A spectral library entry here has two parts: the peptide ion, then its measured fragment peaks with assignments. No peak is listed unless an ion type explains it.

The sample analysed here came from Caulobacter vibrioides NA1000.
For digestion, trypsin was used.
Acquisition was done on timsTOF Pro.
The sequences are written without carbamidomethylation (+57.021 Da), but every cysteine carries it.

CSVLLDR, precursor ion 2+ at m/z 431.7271
230.056(2%) [b2-H2O] | 273.120(4%) [y2-NH3] | 290.144(3%) [y2] | 329.129(13%) [b3-H2O] | 343.198(3%) [y6-NH3²⁺] | 347.137(11%) [b3]
386.202(6%) [y3-NH3] | 403.230(41%) [y3] | 422.721(2%) [parent-H2O²⁺] | 442.207(2%) [b4-H2O] | 499.289(3%) [y4-NH3] | 516.313(100%) [y4]
598.356(4%) [y5-NH3] | 615.380(79%) [y5] | 684.399(10%) [y6-H2O] | 702.416(66%) [y6]
Reliability: 99%

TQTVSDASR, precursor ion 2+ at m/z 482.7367
333.187(10%) [y3] | 412.219(11%) [b4-H2O] | 535.249(16%) [y5] | 634.328(16%) [y6] | 717.352(13%) [y7-H2O] | 735.361(100%) [y7]
Reliability: 99%

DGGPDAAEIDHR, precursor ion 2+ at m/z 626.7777
270.109(1%) [GPD internal] | 312.177(10%) [y2] | 406.200(2%) [y7²⁺] | 427.204(6%) [y3] | 442.162(2%) [b5] | 495.181(3%) [b6-H2O]
513.196(5%) [b6] | 540.283(7%) [y4] | 540.755(8%) [y10²⁺] | 566.221(3%) [b7-H2O] | 669.330(17%) [y5] | 713.274(5%) [b8]
740.369(15%) [y6] | 811.397(11%) [y7] | 926.426(3%) [y8] | 1023.487(20%) [y9] | 1137.528(12%) [y11] | 1252.555(100%) [parent]
Reliability: 99%

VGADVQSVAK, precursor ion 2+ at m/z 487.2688
228.131(1%) [b3] | 244.092(3%) [GAD internal] | 315.165(5%) [a4] | 317.215(3%) [y3] | 343.161(13%) [b4] | 404.248(15%) [y4]
409.222(1%) [y8²⁺] | 414.196(2%) [ADVQ internal] | 414.234(2%) [a5] | 442.234(2%) [b5] | 532.307(19%) [y5] | 613.363(1%) [y6-H2O]
631.377(26%) [y6] | 639.304(5%) [b7-H2O] | 657.319(4%) [b7] | 728.390(2%) [y7-H2O] | 746.403(37%) [y7] | 756.386(1%) [b8]
817.442(34%) [y8] | 857.441(3%) [y9-NH3] | 874.463(100%) [y9] | 973.527(6%) [parent]
Reliability: 99%